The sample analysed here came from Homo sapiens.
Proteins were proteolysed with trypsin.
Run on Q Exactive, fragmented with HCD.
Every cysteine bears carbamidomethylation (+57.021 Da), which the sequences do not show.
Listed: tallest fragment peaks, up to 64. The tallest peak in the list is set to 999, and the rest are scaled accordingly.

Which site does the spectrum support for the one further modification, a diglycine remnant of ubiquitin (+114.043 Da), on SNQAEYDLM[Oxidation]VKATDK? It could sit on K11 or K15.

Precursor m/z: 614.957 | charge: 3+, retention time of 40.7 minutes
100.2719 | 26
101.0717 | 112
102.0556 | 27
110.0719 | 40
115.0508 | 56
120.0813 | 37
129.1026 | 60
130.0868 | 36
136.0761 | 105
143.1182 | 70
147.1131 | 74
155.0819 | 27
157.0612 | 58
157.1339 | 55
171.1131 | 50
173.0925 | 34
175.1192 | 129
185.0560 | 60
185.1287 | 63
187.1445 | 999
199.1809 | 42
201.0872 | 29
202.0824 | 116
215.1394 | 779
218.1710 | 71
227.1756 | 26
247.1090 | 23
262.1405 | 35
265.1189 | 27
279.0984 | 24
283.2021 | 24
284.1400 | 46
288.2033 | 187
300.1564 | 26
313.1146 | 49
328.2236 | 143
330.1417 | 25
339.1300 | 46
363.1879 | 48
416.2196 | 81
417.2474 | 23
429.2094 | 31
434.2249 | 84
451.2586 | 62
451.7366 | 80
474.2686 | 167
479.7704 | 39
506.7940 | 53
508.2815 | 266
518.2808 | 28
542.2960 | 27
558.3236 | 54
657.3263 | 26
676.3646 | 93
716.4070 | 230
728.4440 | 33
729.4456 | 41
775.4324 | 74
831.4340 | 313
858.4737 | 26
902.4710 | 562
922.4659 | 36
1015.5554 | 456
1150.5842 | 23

Position of the modification: K11. Written out: SNQAEYDLM[Oxidation]VK[GG]ATDK. K11 fits y1 at 147.1131, y3 at 363.1879 and y4 at 434.2249; the alternative, K15, fails to.

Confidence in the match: near certain
What each peak is: 101.0717 (Imm-Q), 102.0556 (Imm-E), 129.1026 (y1-H2O), 130.0868 (y1-NH3), 136.0761 (Imm-Y), 147.1131 (y1), 173.0925 (y3-H2O²⁺), 185.0560 (b2-NH3), 202.0824 (b2), 262.1405 (y2), 313.1146 (b3-NH3), 330.1417 (b3), 363.1879 (y3), 416.2196 (y4-H2O), 434.2249 (y4), 518.2808 (y8²⁺), 657.3263 (y10²⁺), 676.3646 (y5), 775.4324 (y6), 858.4737 (y7-CH4SO), 922.4659 (y7), 1150.5842 (y9)